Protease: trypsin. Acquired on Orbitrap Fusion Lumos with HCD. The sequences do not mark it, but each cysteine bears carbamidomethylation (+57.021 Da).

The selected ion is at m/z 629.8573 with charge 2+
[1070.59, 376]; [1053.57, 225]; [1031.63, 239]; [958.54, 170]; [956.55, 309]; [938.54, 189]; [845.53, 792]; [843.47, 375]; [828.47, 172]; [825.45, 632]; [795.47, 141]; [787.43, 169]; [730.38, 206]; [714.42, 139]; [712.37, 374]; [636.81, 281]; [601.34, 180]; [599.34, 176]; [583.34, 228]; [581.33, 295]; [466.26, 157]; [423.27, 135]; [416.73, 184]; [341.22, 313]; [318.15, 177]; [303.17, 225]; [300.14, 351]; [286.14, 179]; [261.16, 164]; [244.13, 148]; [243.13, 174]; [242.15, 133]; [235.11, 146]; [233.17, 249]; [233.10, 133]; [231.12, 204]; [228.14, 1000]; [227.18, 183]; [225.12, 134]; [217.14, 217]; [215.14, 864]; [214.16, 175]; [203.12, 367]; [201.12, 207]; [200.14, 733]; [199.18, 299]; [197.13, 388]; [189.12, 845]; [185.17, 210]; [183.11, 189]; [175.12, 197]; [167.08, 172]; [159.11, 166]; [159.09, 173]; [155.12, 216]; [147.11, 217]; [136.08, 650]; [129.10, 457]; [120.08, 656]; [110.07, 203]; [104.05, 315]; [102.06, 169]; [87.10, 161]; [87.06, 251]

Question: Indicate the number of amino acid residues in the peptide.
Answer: The peptide has 11 residues.

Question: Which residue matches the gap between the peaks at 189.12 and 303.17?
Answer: Between the peaks lies a gap of 114.05, matching asparagine (N), for which the residue mass is 114.04.

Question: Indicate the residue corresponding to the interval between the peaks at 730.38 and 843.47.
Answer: The gap amounts to 113.09; the matching residue is leucine or isoleucine (L/I) at residue mass 113.08.

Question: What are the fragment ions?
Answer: 189.12 y2 +LG | 303.17 y3 +N | 243.13 b2 +EI | 599.34 b5 +DKL | 730.38 b6 +M | 843.47 b7 +L | 956.55 b8 +L | 1070.59 b9 +N | 286.14 y3-NH3 | 225.12 b2-H2O | 581.33 b5-H2O | 712.37 b6-H2O | 825.45 b7-H2O | 938.54 b8-H2O | 1053.57 b9-NH3 | 583.34 b10-H2O^2 | 102.06 a1 | 215.14 a2 | 341.22 internal-LLN | 87.06 imm N | 104.05 imm M

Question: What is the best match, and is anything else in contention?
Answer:
- EIDKLMLLNLG - high, 99%